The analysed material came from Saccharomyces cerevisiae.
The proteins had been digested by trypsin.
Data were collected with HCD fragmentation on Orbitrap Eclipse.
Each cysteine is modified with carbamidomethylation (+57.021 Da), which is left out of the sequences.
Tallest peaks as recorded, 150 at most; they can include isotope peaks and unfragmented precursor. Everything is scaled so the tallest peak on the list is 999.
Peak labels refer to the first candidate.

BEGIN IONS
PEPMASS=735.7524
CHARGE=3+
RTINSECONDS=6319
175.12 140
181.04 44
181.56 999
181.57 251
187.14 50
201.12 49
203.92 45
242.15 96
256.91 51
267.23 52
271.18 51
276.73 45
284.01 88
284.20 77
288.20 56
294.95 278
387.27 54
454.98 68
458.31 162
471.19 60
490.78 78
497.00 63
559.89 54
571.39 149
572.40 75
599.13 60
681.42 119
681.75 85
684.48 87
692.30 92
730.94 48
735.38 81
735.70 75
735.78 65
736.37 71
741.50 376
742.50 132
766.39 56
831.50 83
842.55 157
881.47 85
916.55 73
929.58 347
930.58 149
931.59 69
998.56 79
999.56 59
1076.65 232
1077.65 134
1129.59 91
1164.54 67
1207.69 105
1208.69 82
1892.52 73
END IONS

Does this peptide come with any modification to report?
Yes, record acetylation on K4.

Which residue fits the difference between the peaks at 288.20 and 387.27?
The gap equals 99.07 and corresponds to valine (V), which has a residue mass of 99.07.

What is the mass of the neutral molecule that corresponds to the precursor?
2204.235 Da, i.e. (m/z − 1.00728) × 3.

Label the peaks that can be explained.
175.12 (y1); 187.14 (a2); 201.12 (TV internal); 242.15 (AK[Acetyl] internal); 271.18 (y2-NH3); 284.20 (GIL internal); 288.20 (y2); 387.27 (y3); 458.31 (y4); 490.78 (b9-H2O 2+); 571.39 (y5); 572.40 (y5 iso1); 684.48 (y6); 741.50 (y7); 742.50 (y7 iso1); 842.55 (y8); 881.47 (b8-H2O); 929.58 (y9); 930.58 (y9 iso1); 998.56 (b9); 999.56 (b9 iso1); 1076.65 (y10); 1077.65 (y10 iso1); 1129.59 (b10); 1207.69 (y11); 1208.69 (y11 iso1)

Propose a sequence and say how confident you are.
TLAK[Acetyl]NLDTVMFSTGILAVLR, very high, 98%

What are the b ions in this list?
b9 and b10.

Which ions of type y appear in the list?
y1, y2, y3, y4, y5, y6, y7, y8, y9, y10 and y11.

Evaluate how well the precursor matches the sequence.
By calculation the m/z is 735.7486, which means an error of +5.2 ppm.